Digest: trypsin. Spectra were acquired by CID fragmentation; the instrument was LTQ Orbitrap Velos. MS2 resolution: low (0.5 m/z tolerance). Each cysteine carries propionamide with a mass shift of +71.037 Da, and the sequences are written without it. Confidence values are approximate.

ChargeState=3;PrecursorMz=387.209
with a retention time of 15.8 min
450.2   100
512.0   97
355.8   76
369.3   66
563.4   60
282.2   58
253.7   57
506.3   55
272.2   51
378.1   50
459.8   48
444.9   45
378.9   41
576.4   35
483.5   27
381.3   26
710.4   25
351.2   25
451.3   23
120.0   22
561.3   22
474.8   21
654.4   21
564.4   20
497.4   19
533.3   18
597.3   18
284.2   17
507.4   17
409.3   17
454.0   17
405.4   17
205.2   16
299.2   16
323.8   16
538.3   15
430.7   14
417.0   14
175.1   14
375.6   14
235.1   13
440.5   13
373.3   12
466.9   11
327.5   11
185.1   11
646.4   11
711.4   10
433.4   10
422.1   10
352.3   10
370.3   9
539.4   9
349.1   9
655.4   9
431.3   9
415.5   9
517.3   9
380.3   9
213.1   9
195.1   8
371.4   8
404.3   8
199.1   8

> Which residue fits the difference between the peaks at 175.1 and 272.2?
Difference 97.1, in line with proline (P) (residue mass 97.1).

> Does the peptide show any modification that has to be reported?
None to report.

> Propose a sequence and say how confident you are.
HGGVVFGPHPR, 99%

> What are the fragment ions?
imm(F) (120.0), y1 (175.1), b2 (195.1), y4^2 (253.7), y2 (272.2), y5^2 (282.2), b6^2 (299.2), b4 (351.2), y6^2 (355.8), y7^2 (405.4), y3 (409.3), b9^2 (444.9), b5 (450.2), b5 iso1 (451.3), y9^2 (483.5), y4 (506.3), y4 iso1 (507.4), y10^2 (512.0), y5 (563.4), y5 iso1 (564.4), b6 (597.3), b7 (654.4), b7 iso1 (655.4), y6 (710.4), y6 iso1 (711.4)

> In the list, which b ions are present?
b2, b4, b5, b6, b7 and b9.

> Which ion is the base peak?
The peak at m/z 450.2 is assigned to b5, which represents the first 5 residues (HGGVV), charge 1+.

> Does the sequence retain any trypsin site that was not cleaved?
No missed cleavages.